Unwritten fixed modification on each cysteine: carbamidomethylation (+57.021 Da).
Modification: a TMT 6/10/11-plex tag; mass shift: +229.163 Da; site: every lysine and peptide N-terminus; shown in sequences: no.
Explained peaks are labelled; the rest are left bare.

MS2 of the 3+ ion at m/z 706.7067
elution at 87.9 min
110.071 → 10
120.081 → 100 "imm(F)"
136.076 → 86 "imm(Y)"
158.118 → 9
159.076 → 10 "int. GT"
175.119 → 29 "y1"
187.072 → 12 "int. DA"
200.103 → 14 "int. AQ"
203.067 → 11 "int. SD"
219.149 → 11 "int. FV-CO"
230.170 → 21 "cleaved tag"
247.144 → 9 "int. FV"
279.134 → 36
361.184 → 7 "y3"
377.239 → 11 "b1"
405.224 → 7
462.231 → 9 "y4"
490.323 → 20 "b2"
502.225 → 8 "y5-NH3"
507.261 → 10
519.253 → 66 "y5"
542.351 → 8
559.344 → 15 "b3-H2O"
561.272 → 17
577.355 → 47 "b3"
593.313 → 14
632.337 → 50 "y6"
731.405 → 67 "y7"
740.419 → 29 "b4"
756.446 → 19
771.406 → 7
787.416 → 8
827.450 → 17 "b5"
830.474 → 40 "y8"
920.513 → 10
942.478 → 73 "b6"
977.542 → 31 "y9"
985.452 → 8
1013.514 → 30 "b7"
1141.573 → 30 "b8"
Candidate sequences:
1. FLSYSDAQFVVLGTGER: confident
Modified residues: only the fixed ones
Explained intensity: 84%
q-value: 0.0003
Observed mass: 2117.098 Da
Order not fixed by the main ion series: G15-E16

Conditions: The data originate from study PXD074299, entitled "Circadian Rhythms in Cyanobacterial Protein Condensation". Organism: Synechococcus elongatus PCC 7942 = FACHB-805. Experimental condition: strain: PCC 7942; time: dawn; extract: insoluble pellet fraction. Enzyme: trypsin. Instrument and fragmentation method: Orbitrap Fusion Lumos, HCD.